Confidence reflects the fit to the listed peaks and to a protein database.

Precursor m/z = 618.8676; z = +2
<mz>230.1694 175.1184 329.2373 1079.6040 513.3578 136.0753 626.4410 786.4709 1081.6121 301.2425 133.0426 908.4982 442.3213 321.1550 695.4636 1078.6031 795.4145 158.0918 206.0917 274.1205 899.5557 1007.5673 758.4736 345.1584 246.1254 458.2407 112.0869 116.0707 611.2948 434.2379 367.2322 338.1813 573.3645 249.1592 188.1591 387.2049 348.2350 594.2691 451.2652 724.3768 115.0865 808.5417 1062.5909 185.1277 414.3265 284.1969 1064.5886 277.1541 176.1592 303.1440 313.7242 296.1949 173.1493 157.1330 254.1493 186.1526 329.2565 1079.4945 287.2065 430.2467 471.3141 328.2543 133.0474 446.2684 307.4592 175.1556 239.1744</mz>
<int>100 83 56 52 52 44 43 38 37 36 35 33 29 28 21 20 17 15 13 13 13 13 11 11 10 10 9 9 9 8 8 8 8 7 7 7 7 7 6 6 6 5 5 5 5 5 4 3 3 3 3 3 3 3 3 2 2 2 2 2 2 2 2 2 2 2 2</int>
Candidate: (tmt)-VIALC(cam)LYR
Confidence: 99%
Alternative assignments: none in contention
Modified residues: a TMT 6/10/11-plex tag on the N-terminus and carbamidomethylation on C5 | Monoisotopic mass: 1235.7263 Da | Mass error: -4.6 ppm | Matched intensity: 74% | Bond coverage: 7 of 7 | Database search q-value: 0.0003 | Source protein: Cleavage and polyadenylation specificity factor subunit 1 (Cpsf1, Q9EPU4) | Residues: 693-700 | Species: Mus musculus | Precursor neutral mass: 1235.721 Da
Peak labels: 230.1694 whole tag | 175.1184 y1 | 329.2373 b1 | 513.3578 b3 | 136.0753 Y immonium | 626.4410 b4 | 786.4709 b5 | 301.2425 a1 | 133.0426 C(cam) immonium | 908.4982 y7 | 442.3213 b2 | 321.1550 y2-NH3 | 795.4145 y6 | 158.0918 y1-NH3 | 274.1205 int LC(cam) | 899.5557 b6 | 758.4736 a5 | 345.1584 int ALC(cam) | 246.1254 int LC(cam)-CO | 458.2407 int IALC(cam) | 112.0869 R-NH3 immonium | 611.2948 y4 | 434.2379 y3-NH3 | 338.1813 y2 | 249.1592 int LY-CO | 387.2049 int LC(cam)L | 594.2691 y4-NH3 | 451.2652 y3 | 724.3768 y5 | 185.1277 int IA | 414.3265 a2 | 277.1541 int LY | 157.1330 int IA-CO

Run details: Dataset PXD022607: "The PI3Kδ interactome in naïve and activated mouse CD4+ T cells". The specimen is from Mus musculus. Experimental condition: material: CD4+ T cell blasts; extract: streptavidin affinity purification; mixed: p110δ-AviTag vs control pull-down, unstimulated vs TCR-stimulated. Enzymatic digestion was performed using trypsin. Acquisition details: instrument Q Exactive Plus, fragmentation HCD.